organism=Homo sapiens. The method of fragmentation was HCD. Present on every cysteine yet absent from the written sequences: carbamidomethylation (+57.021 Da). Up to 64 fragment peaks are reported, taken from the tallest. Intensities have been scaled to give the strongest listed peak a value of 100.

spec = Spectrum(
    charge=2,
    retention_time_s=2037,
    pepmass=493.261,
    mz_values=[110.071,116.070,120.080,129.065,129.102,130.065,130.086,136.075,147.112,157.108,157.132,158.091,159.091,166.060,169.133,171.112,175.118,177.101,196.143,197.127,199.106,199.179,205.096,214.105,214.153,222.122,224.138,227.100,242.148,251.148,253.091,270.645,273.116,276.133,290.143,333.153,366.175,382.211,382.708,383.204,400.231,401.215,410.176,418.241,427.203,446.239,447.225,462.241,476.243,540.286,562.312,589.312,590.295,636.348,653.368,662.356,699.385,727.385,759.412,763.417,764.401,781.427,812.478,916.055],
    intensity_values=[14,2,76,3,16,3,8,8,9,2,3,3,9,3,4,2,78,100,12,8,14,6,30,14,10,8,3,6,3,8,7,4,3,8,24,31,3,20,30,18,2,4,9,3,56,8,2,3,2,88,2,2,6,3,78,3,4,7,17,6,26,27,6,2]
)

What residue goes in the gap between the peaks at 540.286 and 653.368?
They sit 113.082 apart, and that matches leucine or isoleucine (L/I) (residue mass 113.084).

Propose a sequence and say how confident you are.
1. GFQILHDR	99%

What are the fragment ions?
110.071: imm H
120.080: imm F
157.108: y1-H2O
158.091: y1-NH3
175.118: y1
177.101: a2
205.096: b2
214.153: int. QI-CO
242.148: int. QI
251.148: int. LH
253.091: int. HD
270.645: y4++
273.116: y2-NH3
276.133: int. FQ
290.143: y2
333.153: b3
366.175: int. LHD
382.211: y6-H2O++
382.708: y6-NH3++
410.176: y3-NH3
418.241: a4
427.203: y3
446.239: b4
540.286: y4
636.348: y5-NH3
653.368: y5
763.417: y6-H2O
764.401: y6-NH3
781.427: y6

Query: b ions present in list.
b2, b3 and b4.

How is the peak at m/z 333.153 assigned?
The peak at m/z 333.153 is assigned to b3, which represents the first 3 residues (GFQ), charge 1+.